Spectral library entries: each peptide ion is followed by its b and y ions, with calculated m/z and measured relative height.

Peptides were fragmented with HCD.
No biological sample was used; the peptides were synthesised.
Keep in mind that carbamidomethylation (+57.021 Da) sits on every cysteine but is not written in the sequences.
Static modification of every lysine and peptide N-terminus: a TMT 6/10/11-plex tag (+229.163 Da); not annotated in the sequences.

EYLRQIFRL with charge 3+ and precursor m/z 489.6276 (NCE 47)
132.102  4 y1
288.203  6 y2
359.213  100 b1
396.234  39 b4^2
416.761  3 y6^2
435.271  32 y3
460.264  22 b5^2
516.806  4 b6^2
522.276  67 b2
548.355  9 y4
554.835  2 y8^2
635.360  16 b3
676.414  9 y5
791.461  3 b4

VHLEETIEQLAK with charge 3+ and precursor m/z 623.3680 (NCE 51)
233.652  17 b2^2
290.194  8 b3^2
329.239  50 b1
354.716  18 b4^2
376.276  24 y1
419.237  8 b5^2
447.313  34 y2
466.298  100 b2
469.761  2 b6^2
560.397  9 y3
579.382  15 b3
688.456  2 y4
708.424  11 b4
817.498  1 y5
837.467  5 b5
938.514  1 b6

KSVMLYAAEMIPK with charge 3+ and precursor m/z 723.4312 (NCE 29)
237.168  4 y2^2
293.710  2 y3^2
376.276  8 y1
387.268  2 b3^2
452.788  5 b4^2
473.328  100 y2
509.330  13 b5^2
586.413  15 y3
587.428  4 b1
590.862  20 b6^2
626.380  28 b7^2
661.899  31 b8^2
717.453  22 y4
726.420  80 b9^2
791.433  2 y12^2
791.940  52 b10^2
846.496  8 y5
848.483  33 b11^2
917.533  7 y6
988.570  3 y7
1017.653  1 b5
1151.633  1 y8

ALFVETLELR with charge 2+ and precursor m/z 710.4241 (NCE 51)
175.119  91 y1
288.203  57 y2
301.207  100 b1
414.291  89 b2
417.246  4 y3
530.330  4 y4
561.360  98 b3
631.377  8 y5
660.428  38 b4
760.420  2 y6
789.471  30 b5
859.488  2 y7
890.518  5 b6
1006.557  1 y8

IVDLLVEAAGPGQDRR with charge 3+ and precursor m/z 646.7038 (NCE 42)
166.114  74 y2^2
175.119  45 y1
223.627  2 y3^2
287.656  1 y4^2
331.220  32 y2
343.254  24 b1
364.694  15 y6^2
393.204  13 y7^2
428.723  7 y8^2
442.323  13 b2
446.247  1 y3
464.241  18 y9^2
528.763  3 y10^2
557.350  100 b3
578.297  3 y11^2
634.839  2 y12^2
670.434  90 b4
691.381  11 y13^2
728.380  2 y6
748.894  2 y14^2
783.518  69 b5
785.401  3 y7
798.429  3 y15^2
856.438  2 y8
882.586  12 b6
927.476  2 y9
1011.629  7 b7
1056.518  1 y10
1082.666  3 b8
1153.703  1 b9